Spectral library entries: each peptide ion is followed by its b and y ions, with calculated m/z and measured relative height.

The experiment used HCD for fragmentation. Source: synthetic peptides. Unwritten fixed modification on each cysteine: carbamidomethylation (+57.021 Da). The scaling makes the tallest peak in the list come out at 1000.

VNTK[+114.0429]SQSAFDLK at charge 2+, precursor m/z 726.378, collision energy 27
895.452 1000 y8
619.822 990 y10²⁺
260.197 380 y2
676.844 310 y11²⁺
680.361 270 y6
1238.638 260 y10
1137.590 250 y9
214.119 240 b2
375.224 230 y3
147.113 210 y1
522.292 210 y4
808.420 180 y7
1192.559 160 b10
557.304 140 b4
569.299 140 y9²⁺
593.329 130 y5
315.166 110 b3
1077.532 80 b9
644.336 50 b5

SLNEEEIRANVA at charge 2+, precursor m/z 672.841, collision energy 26
901.474 1000 y8
1144.559 840 y10
530.305 640 y5
772.431 640 y7
1030.516 640 y9
1156.559 620 b10
201.123 500 b2
578.783 470 b10²⁺
643.389 420 y6
628.318 390 b11²⁺
189.123 280 y2
315.166 260 b3
1042.516 250 b9
444.209 230 b4
971.479 230 b8
572.783 150 y10²⁺
702.294 130 b6
573.251 110 b5
521.762 70 b9²⁺
815.378 70 b7
374.203 50 y4
486.243 50 b8²⁺

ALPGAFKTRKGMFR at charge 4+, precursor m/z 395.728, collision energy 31
649.861 1000 y11²⁺
465.927 960 y12³⁺
621.350 230 y10²⁺
433.577 200 y11³⁺
585.832 180 y9²⁺
512.298 140 y8²⁺
448.250 110 y7²⁺
175.119 100 y1
185.128 90 b2
414.569 30 y10³⁺
638.344 30 y5
390.890 20 y9³⁺
397.726 20 y6²⁺
510.249 20 y4
698.388 10 y12²⁺

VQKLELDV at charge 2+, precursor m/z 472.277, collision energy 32
118.086 1000 y1
716.419 690 y6
233.113 670 y2
228.134 430 b2
826.467 370 b7
844.477 320 y7
598.356 290 b5
356.229 180 b3
469.313 180 b4
413.737 120 b7²⁺
346.197 80 y3
422.742 40 y7²⁺
588.324 40 y5

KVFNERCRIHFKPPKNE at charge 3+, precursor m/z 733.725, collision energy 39
808.436 1000 b12²⁺
744.388 449 b11²⁺
584.304 420 y5
148.060 203 y1
262.103 174 y2
670.854 174 b10²⁺
487.251 145 y4
856.962 145 b13²⁺
545.782 130 b8²⁺
969.536 72 b15²⁺
390.198 58 y3
713.375 58 y11²⁺
791.425 58 y12²⁺
855.946 58 y13²⁺
905.488 58 b14²⁺
228.171 43 b2
774.426 43 b6
986.502 43 y15²⁺
244.129 29 y4²⁺
618.325 29 b5

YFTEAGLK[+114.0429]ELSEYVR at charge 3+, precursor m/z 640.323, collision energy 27
804.915 1000 y13²⁺
653.325 760 y5
689.870 430 y11²⁺
311.139 410 b2
654.351 410 y10²⁺
895.452 410 y7
766.409 380 y6
569.299 250 y8²⁺
878.449 220 y14²⁺
566.293 200 y4
437.251 170 y3
754.391 150 y12²⁺
1137.590 130 y8
175.119 120 y1
412.187 90 b3
625.841 90 y9²⁺
274.187 70 y2
782.372 50 b7
1307.695 50 y10
612.266 30 b5
1153.552 30 b9
1378.733 30 y11
327.166 20 y5²⁺
383.708 20 y6²⁺
577.280 20 b9²⁺
669.288 20 b6
1250.674 20 y9
633.822 10 b10²⁺
1024.510 10 b8

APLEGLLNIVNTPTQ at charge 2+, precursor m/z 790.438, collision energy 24
345.177 1000 y3
1235.699 370 b12
921.540 210 b9
1020.609 210 b10
147.076 190 y1
446.225 190 y4
560.267 130 y5
659.336 130 y6
1134.652 130 b11
694.413 100 b7
808.456 90 b8
772.420 80 y7
581.329 70 b6
248.124 60 y2
1433.800 60 b14
411.224 40 b4
886.463 30 y8
169.097 20 b2
282.181 20 b3
999.547 20 y9
1298.695 10 y12

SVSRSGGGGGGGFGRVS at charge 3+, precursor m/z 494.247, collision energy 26
647.816 1000 y15²⁺
418.241 350 y4
187.108 130 b2
565.309 130 y5
622.331 130 y6
283.158 110 y5²⁺
679.352 90 y7
688.337 80 b8
745.359 80 b9
311.669 60 y6²⁺
802.380 60 b10
916.423 60 b12
340.180 50 y7²⁺
638.811 50 b15²⁺
401.694 40 b10²⁺
430.204 40 b11²⁺
736.374 40 y8
859.402 40 b11
368.690 30 y8²⁺
373.183 30 b9²⁺
458.715 30 b12²⁺
631.316 30 b7
106.050 20 y1
574.294 20 b6
604.300 20 y14²⁺
697.350 20 y16²⁺
397.201 10 y9²⁺

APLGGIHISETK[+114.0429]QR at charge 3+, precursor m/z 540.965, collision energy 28
726.900 1000 y12²⁺
670.357 781 y11²⁺
862.438 342 y6
775.406 268 y5
169.097 183 b2
646.363 134 y4
556.794 122 y8²⁺
975.522 98 y7
641.847 61 y10²⁺
323.685 49 y4²⁺
282.181 37 b3
488.267 37 b10²⁺
545.315 37 y3
175.119 24 y1
303.178 24 y2
613.336 24 y9²⁺
1112.581 24 y8
339.203 12 b4

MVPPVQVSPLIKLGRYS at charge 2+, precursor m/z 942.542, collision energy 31
827.488 1000 y15²⁺
778.962 62 y14²⁺
1133.668 62 y10
1046.636 37 y9
231.116 25 b2
723.415 25 y6
1232.736 25 y11
1360.795 25 y12
1556.916 25 y14
482.236 12 y4

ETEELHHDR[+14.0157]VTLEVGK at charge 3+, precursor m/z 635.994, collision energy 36
204.134 1000 y2
652.857 720 y11²⁺
584.328 510 y10²⁺
303.203 500 y3
147.113 480 y1
737.868 390 b12²⁺
231.098 380 b2
838.442 300 y14²⁺
709.399 270 y12²⁺
802.389 250 b13²⁺
773.920 240 y13²⁺
458.285 170 y8²⁺
1167.648 160 y10
360.140 150 b3
515.798 150 y9²⁺
489.183 70 b4
681.326 70 b11²⁺
1030.589 70 y9
880.434 60 b15²⁺
432.245 50 y4
915.562 50 y8

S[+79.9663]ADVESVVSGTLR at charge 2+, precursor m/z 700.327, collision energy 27
947.516 1000 y9
818.473 930 y8
632.373 860 y6
533.304 490 y5
1046.584 370 y10
731.441 310 y7
354.070 300 b3
446.272 210 y4
239.043 110 b2
453.138 80 b4
1161.611 80 y11
582.181 70 b5
288.203 30 y2
523.796 30 y10²⁺